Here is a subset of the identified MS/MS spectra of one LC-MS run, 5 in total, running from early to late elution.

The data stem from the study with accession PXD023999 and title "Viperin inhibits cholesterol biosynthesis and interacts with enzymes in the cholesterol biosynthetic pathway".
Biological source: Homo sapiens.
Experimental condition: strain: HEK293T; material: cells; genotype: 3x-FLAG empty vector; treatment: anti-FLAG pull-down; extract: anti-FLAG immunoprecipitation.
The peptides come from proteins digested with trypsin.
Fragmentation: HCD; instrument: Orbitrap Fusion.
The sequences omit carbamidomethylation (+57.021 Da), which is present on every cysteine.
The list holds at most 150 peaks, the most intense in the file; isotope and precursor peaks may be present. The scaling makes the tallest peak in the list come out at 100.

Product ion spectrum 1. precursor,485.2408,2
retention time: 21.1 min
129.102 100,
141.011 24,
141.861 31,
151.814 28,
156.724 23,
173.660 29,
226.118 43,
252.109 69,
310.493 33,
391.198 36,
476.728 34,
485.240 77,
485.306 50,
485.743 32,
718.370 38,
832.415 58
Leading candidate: HNEEANKK, 0.90
Residues whose order the peaks leave open: E3-K8
Peak annotations: 129.102 (y1-18); 485.240 (prec^2); 252.109 (b2); 832.415 (y7); 718.370 (y6); 476.728 (prec-17^2); 485.743 (prec^2 iso1)

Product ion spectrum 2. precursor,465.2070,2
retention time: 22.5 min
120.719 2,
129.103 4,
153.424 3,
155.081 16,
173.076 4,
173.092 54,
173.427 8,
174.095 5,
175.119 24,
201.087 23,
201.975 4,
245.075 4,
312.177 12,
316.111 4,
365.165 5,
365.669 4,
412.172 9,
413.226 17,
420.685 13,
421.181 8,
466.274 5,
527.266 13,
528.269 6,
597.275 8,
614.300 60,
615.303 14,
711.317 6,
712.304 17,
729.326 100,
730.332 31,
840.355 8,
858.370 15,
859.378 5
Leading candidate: AEDSNTHR, 0.99
Residues whose order the peaks leave open: none
Peak annotations: 729.326 (y6); 614.300 (y5); 173.092 (a2); 730.332 (y6 iso1); 175.119 (y1); 201.087 (b2); 712.304 (y6-17); 413.226 (y3); 858.370 (y7); 615.303 (y5 iso1); 527.266 (y4); 420.685 (y7-18^2); 312.177 (y2); 840.355 (y7-18); 597.275 (y5-17); 528.269 (y4 iso1); 711.317 (y6-18); 365.165 (y6^2); 174.095 (a2 iso1); 859.378 (y7 iso1); 316.111 (b3); 365.669 (y6^2 iso1); 245.075 (ED internal)

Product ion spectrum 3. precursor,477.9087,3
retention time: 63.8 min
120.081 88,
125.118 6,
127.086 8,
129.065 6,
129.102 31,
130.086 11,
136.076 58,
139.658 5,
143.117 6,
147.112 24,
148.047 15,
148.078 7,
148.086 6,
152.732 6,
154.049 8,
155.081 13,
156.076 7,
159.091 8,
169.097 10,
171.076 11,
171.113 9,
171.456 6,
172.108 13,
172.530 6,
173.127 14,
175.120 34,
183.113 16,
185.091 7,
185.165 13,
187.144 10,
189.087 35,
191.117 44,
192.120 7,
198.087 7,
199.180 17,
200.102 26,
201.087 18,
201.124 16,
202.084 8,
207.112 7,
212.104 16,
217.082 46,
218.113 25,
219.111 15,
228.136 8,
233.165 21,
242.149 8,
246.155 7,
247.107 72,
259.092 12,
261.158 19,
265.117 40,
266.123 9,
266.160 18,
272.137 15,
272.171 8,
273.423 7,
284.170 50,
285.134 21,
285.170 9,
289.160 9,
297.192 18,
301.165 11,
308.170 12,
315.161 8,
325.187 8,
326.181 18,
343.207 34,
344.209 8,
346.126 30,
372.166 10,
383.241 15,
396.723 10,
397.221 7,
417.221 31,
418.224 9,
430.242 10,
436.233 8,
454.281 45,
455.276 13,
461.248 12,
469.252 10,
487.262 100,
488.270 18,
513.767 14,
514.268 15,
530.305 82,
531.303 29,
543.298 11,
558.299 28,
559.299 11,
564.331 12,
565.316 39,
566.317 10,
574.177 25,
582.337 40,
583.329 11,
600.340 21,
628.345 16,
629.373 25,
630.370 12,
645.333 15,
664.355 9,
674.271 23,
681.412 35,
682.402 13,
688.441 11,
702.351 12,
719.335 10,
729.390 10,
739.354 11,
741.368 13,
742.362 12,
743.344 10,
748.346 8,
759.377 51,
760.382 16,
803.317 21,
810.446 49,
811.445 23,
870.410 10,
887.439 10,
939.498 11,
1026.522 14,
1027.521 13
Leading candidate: EYLSEEVQAVHK, 0.99
Residues whose order the peaks leave open: E1-L3
Peak annotations: 136.076 (imm Y); 284.170 (y2); 810.446 (y7); 454.281 (y4); 265.117 (a2); 582.337 (y5); 565.316 (y5-17); 681.412 (y6); 129.102 (y1-18); 346.126 (SEE internal); 147.112 (y1); 811.445 (y7 iso1); 266.160 (y2-18); 383.241 (y3); 514.268 (y9^2 iso1); 513.767 (y9^2); 1026.522 (y9); 1027.521 (y9 iso1); 308.170 (AVH internal); 461.248 (y8-18^2); 130.086 (y1-17); 939.498 (y8); 566.317 (y5-17 iso1); 396.723 (y7-18^2); 266.123 (a2 iso1); 436.233 (QAVH internal); 397.221 (y7-18^2 iso1)

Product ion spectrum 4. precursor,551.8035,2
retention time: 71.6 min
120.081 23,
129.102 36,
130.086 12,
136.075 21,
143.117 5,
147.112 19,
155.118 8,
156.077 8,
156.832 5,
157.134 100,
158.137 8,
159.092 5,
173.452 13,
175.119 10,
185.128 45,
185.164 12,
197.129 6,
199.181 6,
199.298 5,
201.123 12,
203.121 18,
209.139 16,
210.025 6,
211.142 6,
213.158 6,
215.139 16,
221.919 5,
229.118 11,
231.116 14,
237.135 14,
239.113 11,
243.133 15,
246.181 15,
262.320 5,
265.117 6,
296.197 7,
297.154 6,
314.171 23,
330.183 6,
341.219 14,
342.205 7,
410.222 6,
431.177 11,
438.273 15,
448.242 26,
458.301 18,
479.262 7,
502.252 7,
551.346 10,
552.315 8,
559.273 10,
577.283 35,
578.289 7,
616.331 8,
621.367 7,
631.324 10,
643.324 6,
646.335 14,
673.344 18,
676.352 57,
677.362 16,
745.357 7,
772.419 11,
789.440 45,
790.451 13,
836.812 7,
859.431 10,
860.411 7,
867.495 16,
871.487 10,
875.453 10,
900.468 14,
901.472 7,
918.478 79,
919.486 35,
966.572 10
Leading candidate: AIEIVESDVK, 0.99
Residues whose order the peaks leave open: A1-I2, S7-D8
Peak annotations: 157.134 (a2); 918.478 (y8); 676.352 (y6); 789.440 (y7); 185.128 (b2); 129.102 (y1-18); 919.486 (y8 iso1); 577.283 (y5); 448.242 (y4); 314.171 (b3); 147.112 (y1); 215.139 (IE-28 internal); 677.362 (y6 iso1); 243.133 (IE internal); 246.181 (y2); 900.468 (y8-18); 185.164 (IV-28 internal); 201.123 (VE-28 internal); 130.086 (y1-17); 431.177 (VESD internal); 229.118 (VE internal); 559.273 (y5-18); 158.137 (a2 iso1); 578.289 (y5 iso1); 901.472 (y8-18 iso1); 342.205 (EIV internal); 213.158 (IV internal)
Probably co-isolated: VMVVGPTDVGK/2 at m/z 551.30, with 231.116 (b2); 330.183 (b3); 616.331 (y6); 772.419 (y8); 871.487 (y9)

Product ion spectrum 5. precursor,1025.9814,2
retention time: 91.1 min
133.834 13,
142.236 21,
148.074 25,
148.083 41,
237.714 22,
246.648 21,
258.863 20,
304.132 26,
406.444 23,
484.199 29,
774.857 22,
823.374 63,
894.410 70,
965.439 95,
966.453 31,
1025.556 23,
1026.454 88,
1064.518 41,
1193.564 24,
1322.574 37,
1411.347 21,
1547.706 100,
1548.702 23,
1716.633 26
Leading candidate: AMTLSPQEEVAAGQMASSSR, 0.90
Residues whose order the peaks leave open: A1-T3, L4-S5, P6-E8, G13-R20
Peak annotations: 1547.706 (y15); 965.439 (y10); 894.410 (y9); 823.374 (y8); 1064.518 (y11); 304.132 (b3); 1193.564 (y12); 1548.702 (y15 iso1)